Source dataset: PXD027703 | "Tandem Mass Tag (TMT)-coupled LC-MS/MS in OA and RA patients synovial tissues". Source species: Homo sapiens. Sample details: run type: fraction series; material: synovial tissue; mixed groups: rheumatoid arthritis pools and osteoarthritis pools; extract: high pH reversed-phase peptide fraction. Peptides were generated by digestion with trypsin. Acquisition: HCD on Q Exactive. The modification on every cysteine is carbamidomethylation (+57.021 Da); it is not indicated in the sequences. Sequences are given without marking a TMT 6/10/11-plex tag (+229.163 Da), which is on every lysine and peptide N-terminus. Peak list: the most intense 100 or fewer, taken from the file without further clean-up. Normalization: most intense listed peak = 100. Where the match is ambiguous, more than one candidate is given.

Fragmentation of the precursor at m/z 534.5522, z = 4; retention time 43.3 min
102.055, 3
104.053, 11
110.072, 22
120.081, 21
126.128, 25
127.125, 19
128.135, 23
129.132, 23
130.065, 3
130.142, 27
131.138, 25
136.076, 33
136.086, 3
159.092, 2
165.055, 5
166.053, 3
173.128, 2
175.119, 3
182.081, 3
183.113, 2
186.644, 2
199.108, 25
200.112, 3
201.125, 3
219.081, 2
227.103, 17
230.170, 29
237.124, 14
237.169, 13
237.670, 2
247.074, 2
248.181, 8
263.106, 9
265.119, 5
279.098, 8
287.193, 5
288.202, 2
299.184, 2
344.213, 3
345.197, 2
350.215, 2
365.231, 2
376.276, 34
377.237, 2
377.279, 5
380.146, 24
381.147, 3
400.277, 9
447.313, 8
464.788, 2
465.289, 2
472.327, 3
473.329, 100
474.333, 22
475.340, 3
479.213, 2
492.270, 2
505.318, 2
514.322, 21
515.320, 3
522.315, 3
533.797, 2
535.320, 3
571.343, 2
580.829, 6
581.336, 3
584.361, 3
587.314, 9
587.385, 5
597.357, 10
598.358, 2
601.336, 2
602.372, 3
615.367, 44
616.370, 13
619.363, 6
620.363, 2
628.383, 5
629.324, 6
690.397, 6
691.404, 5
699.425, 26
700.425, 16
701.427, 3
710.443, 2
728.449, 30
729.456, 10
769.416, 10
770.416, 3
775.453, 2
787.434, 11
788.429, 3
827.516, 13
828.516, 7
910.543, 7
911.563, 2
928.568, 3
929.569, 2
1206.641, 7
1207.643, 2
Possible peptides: {"GINTLVTYDMVPEPK": "99%"}
Modified residues: only the fixed ones; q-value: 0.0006; From protein: Cytochrome c oxidase subunit 5A, mitochondrial (COX5A, P20674); Residues: 73-87; Measured neutral mass: 2134.180 Da
Fragment matches: Imm-E = 102.055, Imm-M = 104.053, reporter ion = 126.128, reporter ion = 127.125, reporter ion = 128.135, reporter ion = 129.132, reporter ion = 130.142, reporter ion = 131.138, Imm-Y = 136.076, int VT-CO = 173.128, int VT-H2O = 183.113, int PE-CO = 199.108, int PE-CO M+1 = 200.112, int VT = 201.125, int DM-CO = 219.081, int PE = 227.103, whole tag = 230.170, int TY-CO = 237.124, y(2)++ = 237.169, y(2)++ M+1 = 237.670, int DM = 247.074, int TY = 265.119, int YD = 279.098, b(1) = 287.193, y(4)++ = 350.215, y(1) = 376.276, y(1) M+1 = 377.279, int TYD = 380.146, int TYD M+1 = 381.147, b(2) = 400.277, y(2) = 473.329, y(2) M+1 = 474.333, y(2) M+2 = 475.340, int VTYD = 479.213, b(3) = 514.322, y(3)-H2O = 584.361, b(4)-H2O = 597.357, b(4)-H2O M+1 = 598.358, y(3) = 602.372, b(4) = 615.367, b(4) M+1 = 616.370, y(4) = 699.425, y(4) M+1 = 700.425, y(4) M+2 = 701.427, b(5)-H2O = 710.443, b(5) = 728.449, b(5) M+1 = 729.456, b(6) = 827.516, b(6) M+1 = 828.516, b(7) = 928.568, b(7) M+1 = 929.569